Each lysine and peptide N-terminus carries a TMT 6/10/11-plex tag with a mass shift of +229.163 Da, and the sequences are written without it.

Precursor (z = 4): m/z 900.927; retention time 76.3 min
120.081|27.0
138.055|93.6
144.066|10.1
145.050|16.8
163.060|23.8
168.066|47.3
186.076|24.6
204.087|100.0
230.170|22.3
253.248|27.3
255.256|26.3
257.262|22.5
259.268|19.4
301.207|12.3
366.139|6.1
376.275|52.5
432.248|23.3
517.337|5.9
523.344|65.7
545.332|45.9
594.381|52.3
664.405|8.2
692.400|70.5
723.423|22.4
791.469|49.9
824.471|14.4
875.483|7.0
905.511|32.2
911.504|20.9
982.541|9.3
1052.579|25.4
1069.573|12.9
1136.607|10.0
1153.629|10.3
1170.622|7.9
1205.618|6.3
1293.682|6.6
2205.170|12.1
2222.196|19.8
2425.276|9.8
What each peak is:
376.275,y1
523.344,y2
594.381,y3
723.423,y4
824.471,y5
911.504,y6
982.541,y7
1069.573,y8
1170.622,y9
301.207,b1
432.248,b2
545.332,b3
692.400,b4
791.469,b5
905.511,b6
1052.579,b7
1153.629,b8
1136.607,b8-NH3
1293.682,b10-H2O
517.337,a3
664.405,a4
138.055,HexNAc fragment
144.066,HexNAc fragment
168.066,HexNAc-2H2O
186.076,HexNAc-H2O
204.087,HexNAc
366.139,HexHexNAc
2222.196,Y0
2425.276,Y1
120.081,Imm-F
230.170,whole tag
Peptide matches:
  AMLFVN[Glycan:HexNAc2Hex6]FTSASTEAFK (prob. 0.90)
Monoisotopic mass: 3599.6616 Da
Matched intensity: 85%
Bond coverage: 15 of 15
From protein: Protein disulfide-isomerase (KIW84_052612, A0A9D4WP68)
Location: 271-286
Protein's organism: Pisum sativum
Stretches of unproven order: none

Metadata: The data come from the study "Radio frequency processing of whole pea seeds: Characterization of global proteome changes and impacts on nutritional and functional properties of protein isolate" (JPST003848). The specimen is from Lathyrus oleraceus subsp. oleraceus. Recorded for this sample: material: seed protein isolate. Digestion: trypsin. Acquisition instrument: Q Exactive.